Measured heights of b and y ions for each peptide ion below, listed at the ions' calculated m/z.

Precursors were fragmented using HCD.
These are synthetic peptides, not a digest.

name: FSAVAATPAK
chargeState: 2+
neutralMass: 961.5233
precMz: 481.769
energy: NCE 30
peak_list:
- [147.113, 250, "y1"]
- [218.150, 52, "y2"]
- [235.108, 382, "b2"]
- [306.145, 200, "b3"]
- [315.203, 643, "y3"]
- [416.250, 212, "y4"]
- [487.287, 243, "y5"]
- [558.325, 1000, "y6"]
- [657.393, 509, "y7"]
- [728.430, 597, "y8"]
- [815.462, 508, "y9"]

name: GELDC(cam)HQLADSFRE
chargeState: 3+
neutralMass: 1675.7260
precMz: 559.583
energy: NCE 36
peak_list:
- [148.060, 105, "y1"]
- [187.071, 743, "b2"]
- [226.119, 53, "y3 2+"]
- [300.155, 268, "b3"]
- [304.162, 90, "y2"]
- [451.230, 104, "y3"]
- [538.262, 1000, "y4"]
- [551.767, 325, "y9 2+"]
- [631.783, 172, "y10 2+"]
- [653.289, 847, "y5"]
- [689.296, 270, "y11 2+"]
- [724.326, 967, "y6"]
- [745.838, 189, "y12 2+"]
- [837.410, 991, "y7"]
- [840.331, 126, "b7"]
- [953.415, 82, "b8"]
- [965.469, 623, "y8"]
- [1102.528, 123, "y9"]

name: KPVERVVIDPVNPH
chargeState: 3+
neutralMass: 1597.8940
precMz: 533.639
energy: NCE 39
peak_list:
- [156.077, 899, "y1"]
- [226.155, 30, "b2"]
- [253.130, 1000, "y2"]
- [282.150, 51, "y5 2+"]
- [305.687, 18, "b5 2+"]
- [325.223, 9, "b3"]
- [339.664, 4, "y6 2+"]
- [355.221, 9, "b6 2+"]
- [367.172, 102, "y3"]
- [404.756, 41, "b7 2+"]
- [454.266, 8, "b4"]
- [461.298, 27, "b8 2+"]
- [466.241, 29, "y4"]
- [518.811, 125, "b9 2+"]
- [563.294, 134, "y5"]
- [567.338, 75, "b10 2+"]
- [573.325, 3, "y10 2+"]
- [610.367, 11, "b5"]
- [616.872, 22, "b11 2+"]
- [637.846, 6, "y11 2+"]
- [673.893, 6, "b12 2+"]
- [678.321, 12, "y6"]
- [687.380, 12, "y12 2+"]
- [709.436, 7, "b6"]
- [735.907, 23, "y13 2+"]
- [808.504, 15, "b7"]
- [921.588, 10, "b8"]
- [989.541, 3, "y9"]
- [1036.615, 60, "b9"]
- [1133.668, 4, "b10"]
- [1232.736, 5, "b11"]
- [1346.779, 2, "b12"]

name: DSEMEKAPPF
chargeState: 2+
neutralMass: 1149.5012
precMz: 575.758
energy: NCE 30
peak_list:
- [166.086, 13, "y1"]
- [203.066, 114, "b2"]
- [263.139, 488, "y2"]
- [332.109, 138, "b3"]
- [360.192, 1000, "y3"]
- [410.207, 5, "y7 2+"]
- [431.229, 66, "y4"]
- [444.692, 23, "b8 2+"]
- [463.149, 36, "b4"]
- [493.218, 6, "b9 2+"]
- [559.324, 81, "y5"]
- [592.192, 49, "b5"]
- [688.366, 109, "y6"]
- [720.287, 24, "b6"]
- [791.324, 213, "b7"]
- [819.407, 82, "y7"]
- [888.377, 68, "b8"]
- [948.450, 23, "y8"]

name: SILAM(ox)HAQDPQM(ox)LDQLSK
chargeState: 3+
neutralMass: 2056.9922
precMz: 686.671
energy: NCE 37
peak_list:
- [147.113, 546, "y1"]
- [201.123, 1000, "b2"]
- [234.145, 551, "y2"]
- [314.207, 79, "b3"]
- [347.229, 250, "y3"]
- [475.287, 148, "y4"]
- [538.276, 245, "y9 2+"]
- [590.314, 341, "y5"]
- [669.339, 144, "b6"]
- [703.398, 318, "y6"]
- [740.376, 85, "b7"]
- [850.434, 328, "y7"]
- [983.461, 310, "b9"]
- [1075.545, 311, "y9"]

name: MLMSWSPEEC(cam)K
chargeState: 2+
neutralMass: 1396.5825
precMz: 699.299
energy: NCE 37
peak_list:
- [147.113, 164, "y1"]
- [245.132, 641, "b2"]
- [307.143, 431, "y2"]
- [436.186, 199, "y3"]
- [565.229, 47, "y4"]
- [662.281, 1000, "y5"]
- [749.313, 534, "y6"]
- [935.393, 127, "y7"]
- [1022.425, 273, "y8"]
- [1153.465, 66, "y9"]

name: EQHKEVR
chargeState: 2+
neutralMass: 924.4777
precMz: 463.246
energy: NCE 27
peak_list:
- [175.119, 175, "y1"]
- [258.108, 117, "b2"]
- [274.187, 619, "y2"]
- [334.696, 1000, "y5 2+"]
- [395.167, 139, "b3"]
- [398.725, 174, "y6 2+"]
- [403.230, 380, "y3"]
- [523.262, 50, "b4"]
- [531.325, 514, "y4"]
- [652.305, 145, "b5"]
- [668.384, 650, "y5"]
- [751.373, 54, "b6"]